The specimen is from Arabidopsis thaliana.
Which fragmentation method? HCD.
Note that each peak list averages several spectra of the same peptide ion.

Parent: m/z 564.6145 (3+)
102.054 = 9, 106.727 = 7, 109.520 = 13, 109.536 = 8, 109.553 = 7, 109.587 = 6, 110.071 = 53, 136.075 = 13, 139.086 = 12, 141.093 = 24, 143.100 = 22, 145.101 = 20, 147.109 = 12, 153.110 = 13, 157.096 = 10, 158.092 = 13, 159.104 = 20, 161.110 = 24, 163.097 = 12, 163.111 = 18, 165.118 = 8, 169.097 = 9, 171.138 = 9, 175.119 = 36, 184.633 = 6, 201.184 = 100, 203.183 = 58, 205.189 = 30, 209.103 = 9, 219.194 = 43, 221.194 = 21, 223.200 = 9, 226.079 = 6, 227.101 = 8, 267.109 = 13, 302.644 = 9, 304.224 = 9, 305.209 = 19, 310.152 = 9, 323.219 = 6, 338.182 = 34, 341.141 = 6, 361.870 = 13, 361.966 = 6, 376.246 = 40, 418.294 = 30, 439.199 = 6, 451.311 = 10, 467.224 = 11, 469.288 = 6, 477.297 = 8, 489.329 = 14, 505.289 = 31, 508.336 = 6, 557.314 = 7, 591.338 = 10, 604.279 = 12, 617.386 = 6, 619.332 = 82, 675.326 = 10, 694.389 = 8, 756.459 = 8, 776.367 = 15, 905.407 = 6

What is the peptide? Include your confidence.
(itraq8)-AENPAETAHEYR
Est. probability: 0.99

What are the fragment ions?
y1+ +R (175.119); y2+ +Y (338.182); y3+ +E (467.224); y4+ +H (604.279); y4++ (302.644); y5+ +A (675.326); y6+ +T (776.367); y7+ +E (905.407); b1+ +(itraq8)-A (376.246); b2+ +E (505.289); b3+ +N (619.332); y1-NH3+ (158.092); a2+ (477.297); a3+ (591.338); TAH internal (310.152); ENP internal (341.141); ETAH internal (439.199); imm. E (102.054); imm. H (110.071); imm. Y (136.075); cleaved tag (305.209)

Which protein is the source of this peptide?
Uridine 5'-monophosphate synthase (PYRE-F, Q42586), residues 452 to 463.